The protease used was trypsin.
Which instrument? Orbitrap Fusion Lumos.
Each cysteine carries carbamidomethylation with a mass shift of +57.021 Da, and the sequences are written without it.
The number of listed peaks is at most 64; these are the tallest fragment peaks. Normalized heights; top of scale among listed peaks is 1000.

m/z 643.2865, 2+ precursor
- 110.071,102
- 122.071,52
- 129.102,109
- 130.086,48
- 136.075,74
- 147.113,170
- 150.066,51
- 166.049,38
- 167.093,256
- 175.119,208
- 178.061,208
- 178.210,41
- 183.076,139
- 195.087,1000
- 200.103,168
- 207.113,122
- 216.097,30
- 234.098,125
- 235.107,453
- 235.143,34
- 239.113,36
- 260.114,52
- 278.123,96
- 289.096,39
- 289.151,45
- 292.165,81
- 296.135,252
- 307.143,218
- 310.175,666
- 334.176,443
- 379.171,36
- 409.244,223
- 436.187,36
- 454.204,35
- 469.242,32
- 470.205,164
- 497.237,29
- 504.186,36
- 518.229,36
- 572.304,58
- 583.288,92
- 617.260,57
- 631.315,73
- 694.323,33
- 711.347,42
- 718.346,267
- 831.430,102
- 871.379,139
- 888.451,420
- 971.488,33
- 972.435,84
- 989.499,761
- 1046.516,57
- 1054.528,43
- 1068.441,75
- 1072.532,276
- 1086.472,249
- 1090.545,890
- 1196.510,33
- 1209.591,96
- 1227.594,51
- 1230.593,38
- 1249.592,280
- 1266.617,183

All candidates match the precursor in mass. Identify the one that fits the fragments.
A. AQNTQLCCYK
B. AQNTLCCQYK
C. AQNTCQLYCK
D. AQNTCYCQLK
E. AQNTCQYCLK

C (AQNTCQLYCK). The b and y ion matches total 8 for A, 7 for B, 10 for C, 7 for D and 8 for E.

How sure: very strong
Fragment matches: 129.102 y1-H2O; 130.086 y1-NH3; 136.075 imm(Y); 147.113 y1; 183.076 b2-NH3; 200.103 b2; 296.135 b3-H2O; 307.143 y2; 436.187 y6²⁺; 470.205 y3; 583.288 y4; 694.323 y5-NH3; 711.347 y5; 871.379 y6; 972.435 y7; 1086.472 y8; 1196.510 y9-H2O
Further peaks fit a co-eluting peptide: GHTTGLSLNNDR (2+, m/z 642.82): 175.119 y1; 195.087 b2; 454.204 b5; 518.229 y4; 631.315 y5; 718.346 y6; 831.430 y7; 888.451 y8; 989.499 y9; 1090.545 y10